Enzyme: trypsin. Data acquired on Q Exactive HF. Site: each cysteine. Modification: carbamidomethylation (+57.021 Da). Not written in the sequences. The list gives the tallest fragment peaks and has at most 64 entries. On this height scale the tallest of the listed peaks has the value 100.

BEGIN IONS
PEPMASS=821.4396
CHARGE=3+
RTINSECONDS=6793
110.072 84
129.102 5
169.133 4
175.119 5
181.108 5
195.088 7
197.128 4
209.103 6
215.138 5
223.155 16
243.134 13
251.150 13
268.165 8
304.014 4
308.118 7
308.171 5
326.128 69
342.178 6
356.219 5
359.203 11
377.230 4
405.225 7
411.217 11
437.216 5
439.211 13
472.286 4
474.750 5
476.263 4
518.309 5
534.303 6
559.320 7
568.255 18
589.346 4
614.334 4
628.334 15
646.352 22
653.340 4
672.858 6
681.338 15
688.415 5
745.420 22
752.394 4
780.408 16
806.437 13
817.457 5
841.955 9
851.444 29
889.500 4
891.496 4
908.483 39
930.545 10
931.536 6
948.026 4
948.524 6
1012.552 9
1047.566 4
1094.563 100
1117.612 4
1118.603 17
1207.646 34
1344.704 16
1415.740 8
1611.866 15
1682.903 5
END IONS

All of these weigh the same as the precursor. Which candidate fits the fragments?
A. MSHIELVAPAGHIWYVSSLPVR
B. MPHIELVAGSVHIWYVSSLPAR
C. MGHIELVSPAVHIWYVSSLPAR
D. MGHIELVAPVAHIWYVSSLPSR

(D)

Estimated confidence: very high, 99%
Identified fragments: 1094.563 [y9], 110.072 [H immonium], 326.128 [b3], 908.483 [y8], 1207.646 [y10], 851.444 [b8], 646.352 [y6], 745.420 [y7], 568.255 [b5], 1118.603 [b11], 1344.704 [y11], 780.408 [b7], 223.155 [internal HI-CO], 1611.866 [y14], 681.338 [b6], 628.334 [b12^2], 251.150 [internal HI], 439.211 [b4], 243.134 [internal IE], 806.437 [y14^2], 411.217 [a4], 359.203 [y3], 841.955 [y15^2], 1012.552 [y18^2], 268.165 [internal VAP], 1415.740 [y12], 308.118 [b3-H2O], 559.320 [y5], 405.225 [internal PVAH], 195.088 [internal GH], 209.103 [internal AH], 342.178 [y3-NH3], 948.524 [y17^2 isotope], 672.858 [y11^2], 474.750 [b9^2], 518.309 [internal PVAHI], 356.219 [internal IEL], 308.171 [internal GHI], 175.119 [y1], 181.108 [internal AH-CO], 437.216 [internal GHIE], 215.138 [internal IE-CO], 1682.903 [y15], 653.340 [a6], 197.128 [internal PV], 472.286 [y4], 1047.566 [b10], 948.026 [y17^2], 169.133 [internal PV-CO], 891.496 [y16^2]